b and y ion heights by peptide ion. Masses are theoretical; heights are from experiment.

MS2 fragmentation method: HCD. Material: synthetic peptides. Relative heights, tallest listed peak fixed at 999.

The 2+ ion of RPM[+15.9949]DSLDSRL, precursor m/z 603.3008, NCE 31
375.235:999 (y3)
516.224:105 (b4)
537.753:79 (b9(2+))
690.378:105 (y6)
831.367:500 (b7)

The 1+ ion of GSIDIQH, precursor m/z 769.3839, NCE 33
145.061:60 (b2)
156.077:749 (y1)
258.145:110 (b3)
284.135:250 (y2)
373.172:999 (b4)
397.219:180 (y3)
486.256:290 (b5)
512.246:150 (y4)
614.314:30 (b6)

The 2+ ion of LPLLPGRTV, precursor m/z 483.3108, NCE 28
211.144:370 (b2)
265.158:40 (y5(2+))
321.700:20 (y6(2+))
324.228:400 (b3)
426.769:410 (y8(2+))
432.257:20 (y4)
437.312:100 (b4)
529.309:999 (y5)
642.393:270 (y6)
755.477:230 (y7)
852.530:70 (y8)

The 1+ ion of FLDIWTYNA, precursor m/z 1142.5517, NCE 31
204.098:80 (y2)
261.160:200 (b2)
367.161:50 (y3)
376.187:999 (b3)
468.209:10 (y4)
489.271:80 (b4)
654.288:20 (y5)
675.350:90 (b5)
776.398:80 (b6)
939.461:10 (b7)

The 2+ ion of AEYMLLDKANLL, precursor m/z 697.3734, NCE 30
132.102:110 (y1)
201.087:669 (b2)
245.186:250 (y2)
364.150:999 (b3)
430.266:20 (y4)
495.191:220 (b4)
558.361:140 (y5)
608.275:160 (b5)
631.826:40 (b11(2+))
673.388:400 (y6)
721.359:70 (b6)
786.472:639 (y7)
836.386:30 (b7)
899.556:559 (y8)
964.481:40 (b8)
1030.597:200 (y9)
1035.518:170 (b9)
1149.561:380 (b10)
1193.660:110 (y10)
1262.645:60 (b11)

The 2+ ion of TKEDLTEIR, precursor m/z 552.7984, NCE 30
175.119:121 (y1)
230.150:373 (b2)
288.203:192 (y2)
359.193:161 (b3)
417.246:20 (y3)
465.743:40 (b8(2+))
474.219:111 (b4)
502.275:232 (y8(2+))
518.293:545 (y4)
587.304:121 (b5)
631.377:172 (y5)
688.351:101 (b6)
746.404:323 (y6)
817.394:40 (b7)
875.447:999 (y7)
930.478:303 (b8)

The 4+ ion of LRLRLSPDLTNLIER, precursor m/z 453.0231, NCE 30
175.119:120 (y1)
209.126:30 (y3(2+))
265.668:30 (y4(2+))
270.192:20 (b2)
304.162:509 (y2)
370.250:30 (b6(2+))
389.240:40 (b10(3+))
417.246:579 (y3)
476.290:999 (b8(2+))
530.330:190 (y4)
532.832:529 (b9(2+))
583.356:200 (b10(2+))
640.378:609 (b11(2+))
644.373:170 (y5)
696.920:90 (b12(2+))
745.420:10 (y6)